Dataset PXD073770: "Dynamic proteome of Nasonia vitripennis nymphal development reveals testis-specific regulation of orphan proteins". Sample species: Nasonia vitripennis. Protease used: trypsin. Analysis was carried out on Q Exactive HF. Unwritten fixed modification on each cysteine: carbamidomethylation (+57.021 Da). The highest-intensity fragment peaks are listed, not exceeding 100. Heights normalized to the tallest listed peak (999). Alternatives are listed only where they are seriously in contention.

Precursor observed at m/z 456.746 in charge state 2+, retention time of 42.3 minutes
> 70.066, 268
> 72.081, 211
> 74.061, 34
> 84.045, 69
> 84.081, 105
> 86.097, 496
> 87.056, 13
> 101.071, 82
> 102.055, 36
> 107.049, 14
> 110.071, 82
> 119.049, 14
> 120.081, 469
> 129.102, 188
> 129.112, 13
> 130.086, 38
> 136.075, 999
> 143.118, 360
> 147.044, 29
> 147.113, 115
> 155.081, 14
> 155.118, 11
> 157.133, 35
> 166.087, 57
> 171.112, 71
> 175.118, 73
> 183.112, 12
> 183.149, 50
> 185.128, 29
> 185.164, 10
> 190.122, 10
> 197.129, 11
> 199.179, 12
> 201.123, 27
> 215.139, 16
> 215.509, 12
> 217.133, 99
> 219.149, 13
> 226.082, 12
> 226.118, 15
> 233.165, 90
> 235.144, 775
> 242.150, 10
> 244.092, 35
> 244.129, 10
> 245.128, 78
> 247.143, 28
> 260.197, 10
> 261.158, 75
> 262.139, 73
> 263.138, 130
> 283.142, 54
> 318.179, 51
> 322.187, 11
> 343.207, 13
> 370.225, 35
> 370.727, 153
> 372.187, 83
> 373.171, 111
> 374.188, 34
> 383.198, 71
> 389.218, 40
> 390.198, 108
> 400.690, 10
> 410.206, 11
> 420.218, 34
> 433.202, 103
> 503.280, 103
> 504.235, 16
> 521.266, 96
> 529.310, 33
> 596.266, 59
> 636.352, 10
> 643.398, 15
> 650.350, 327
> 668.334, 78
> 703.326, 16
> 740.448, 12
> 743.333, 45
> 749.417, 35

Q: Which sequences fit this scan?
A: YVFIQDK
Posterior probability: 0.99

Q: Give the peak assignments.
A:
Imm-V	72.081
Imm-Q-NH3	84.045
Imm-K-NH3	84.081
Imm-L/I	86.097
Imm-Q	101.071
Imm-F	120.081
y1-H2O+	129.102
y1-NH3+	130.086
Imm-Y	136.075
y1+	147.113
int VF-CO	219.149
int FI-CO	233.165
a2+	235.144
int IQ	242.150
int QD	244.092
y2-H2O+	244.129
b2-H2O+	245.128
int VF	247.143
int FI	261.158
y2+	262.139
b2+	263.138
y3-H2O+	372.187
y3-NH3+	373.171
int FIQ	389.218
y3+	390.198
b3+	410.206
y4+	503.280
y5+	650.350
y6+	749.417